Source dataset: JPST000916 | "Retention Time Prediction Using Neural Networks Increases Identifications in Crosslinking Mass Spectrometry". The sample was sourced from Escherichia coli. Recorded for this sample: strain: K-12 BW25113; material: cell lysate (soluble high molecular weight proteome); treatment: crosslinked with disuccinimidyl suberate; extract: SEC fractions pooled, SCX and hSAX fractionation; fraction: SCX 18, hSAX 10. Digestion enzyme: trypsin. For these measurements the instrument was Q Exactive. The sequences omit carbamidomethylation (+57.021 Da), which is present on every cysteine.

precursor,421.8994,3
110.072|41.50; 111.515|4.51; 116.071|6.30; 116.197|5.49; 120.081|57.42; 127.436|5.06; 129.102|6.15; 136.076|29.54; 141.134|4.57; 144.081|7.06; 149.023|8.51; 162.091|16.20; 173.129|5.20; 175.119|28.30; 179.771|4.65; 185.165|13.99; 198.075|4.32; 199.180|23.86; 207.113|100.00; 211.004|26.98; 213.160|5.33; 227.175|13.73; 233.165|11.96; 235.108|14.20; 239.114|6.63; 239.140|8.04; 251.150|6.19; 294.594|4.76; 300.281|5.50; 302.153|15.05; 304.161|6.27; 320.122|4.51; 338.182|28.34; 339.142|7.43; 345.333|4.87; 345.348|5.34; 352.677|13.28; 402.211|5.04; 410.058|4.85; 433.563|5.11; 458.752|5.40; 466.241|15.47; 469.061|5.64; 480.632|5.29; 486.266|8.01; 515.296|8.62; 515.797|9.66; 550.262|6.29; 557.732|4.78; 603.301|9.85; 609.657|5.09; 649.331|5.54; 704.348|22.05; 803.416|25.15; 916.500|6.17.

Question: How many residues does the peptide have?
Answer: Length: 10 residues.

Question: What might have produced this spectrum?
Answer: {"SFIIVTHYQR": 0.99}

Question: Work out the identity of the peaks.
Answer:
- 110.07: immonium H
- 120.08: immonium F
- 136.08: immonium Y
- 175.12: y1
- 185.17: int. IV-CO
- 199.18: int. II-CO
- 207.11: a2
- 213.16: int. IV
- 227.18: int. II
- 235.11: b2
- 239.11: int. TH
- 302.15: y4(2+)
- 338.18: int. VTH
- 352.68: y5(2+)
- 402.21: y6(2+)
- 458.75: y7(2+)
- 466.24: y3
- 515.30: y8(2+)
- 515.80: y8(2+)+i
- 603.30: y4
- 704.35: y5
- 803.42: y6
- 916.50: y7

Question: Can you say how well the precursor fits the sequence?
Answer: The theoretical m/z is 421.8997, which gives an error of -0.6 ppm.